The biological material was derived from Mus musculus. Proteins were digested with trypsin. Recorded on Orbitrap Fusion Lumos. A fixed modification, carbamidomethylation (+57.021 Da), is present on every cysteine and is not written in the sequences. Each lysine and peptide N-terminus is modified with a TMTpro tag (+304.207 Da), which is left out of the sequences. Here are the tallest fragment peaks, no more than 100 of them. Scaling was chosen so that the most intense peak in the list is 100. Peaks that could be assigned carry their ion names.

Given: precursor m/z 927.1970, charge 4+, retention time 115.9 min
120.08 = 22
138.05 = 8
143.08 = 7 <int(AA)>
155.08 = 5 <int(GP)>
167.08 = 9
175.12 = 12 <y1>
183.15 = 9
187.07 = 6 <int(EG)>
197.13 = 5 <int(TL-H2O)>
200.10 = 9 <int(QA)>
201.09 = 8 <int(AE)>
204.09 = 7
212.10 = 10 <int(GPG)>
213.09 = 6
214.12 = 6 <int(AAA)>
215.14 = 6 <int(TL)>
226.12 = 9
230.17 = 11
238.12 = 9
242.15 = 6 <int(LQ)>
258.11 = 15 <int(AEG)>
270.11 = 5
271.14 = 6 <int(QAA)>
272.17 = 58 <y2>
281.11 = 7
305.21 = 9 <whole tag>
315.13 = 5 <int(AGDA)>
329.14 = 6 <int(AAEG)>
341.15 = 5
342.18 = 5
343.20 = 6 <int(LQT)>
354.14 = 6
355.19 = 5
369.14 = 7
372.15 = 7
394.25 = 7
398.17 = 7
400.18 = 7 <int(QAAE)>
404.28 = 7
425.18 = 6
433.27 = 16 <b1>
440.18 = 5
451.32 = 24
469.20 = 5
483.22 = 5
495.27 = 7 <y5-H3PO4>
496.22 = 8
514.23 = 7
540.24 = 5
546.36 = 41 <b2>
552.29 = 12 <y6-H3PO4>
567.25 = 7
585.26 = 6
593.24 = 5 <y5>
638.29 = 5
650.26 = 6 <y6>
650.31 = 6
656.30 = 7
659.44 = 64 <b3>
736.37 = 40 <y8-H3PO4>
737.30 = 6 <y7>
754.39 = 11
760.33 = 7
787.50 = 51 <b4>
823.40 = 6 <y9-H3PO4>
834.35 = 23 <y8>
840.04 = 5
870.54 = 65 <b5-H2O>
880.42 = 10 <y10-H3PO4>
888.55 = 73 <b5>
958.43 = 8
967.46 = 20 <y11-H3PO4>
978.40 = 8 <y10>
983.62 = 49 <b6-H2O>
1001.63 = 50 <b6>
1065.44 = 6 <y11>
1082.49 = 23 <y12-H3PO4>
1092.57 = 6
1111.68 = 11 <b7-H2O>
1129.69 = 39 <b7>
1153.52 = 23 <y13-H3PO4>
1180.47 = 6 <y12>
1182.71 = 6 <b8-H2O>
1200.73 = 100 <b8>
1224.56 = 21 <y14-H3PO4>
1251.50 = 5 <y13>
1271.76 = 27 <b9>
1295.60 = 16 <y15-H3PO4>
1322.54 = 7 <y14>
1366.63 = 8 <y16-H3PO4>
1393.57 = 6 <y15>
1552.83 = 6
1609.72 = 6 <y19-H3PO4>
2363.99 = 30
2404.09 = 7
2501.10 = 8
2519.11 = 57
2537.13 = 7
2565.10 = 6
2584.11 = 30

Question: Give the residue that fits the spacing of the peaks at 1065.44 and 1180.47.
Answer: A residue mass of 115.03, that of aspartate (D), matches the observed gap of 115.03.

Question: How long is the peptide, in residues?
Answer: 37 residues.

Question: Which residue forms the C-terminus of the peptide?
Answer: That is arginine (R).

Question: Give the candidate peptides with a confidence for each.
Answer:
* QLLQTLQAAEGEAAAAGAGDAAAAADSGSPSGPGS(+79.97)PR, 99%

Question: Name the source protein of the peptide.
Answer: Homeobox protein SIX5 (Six5, P70178), residues 31 to 67.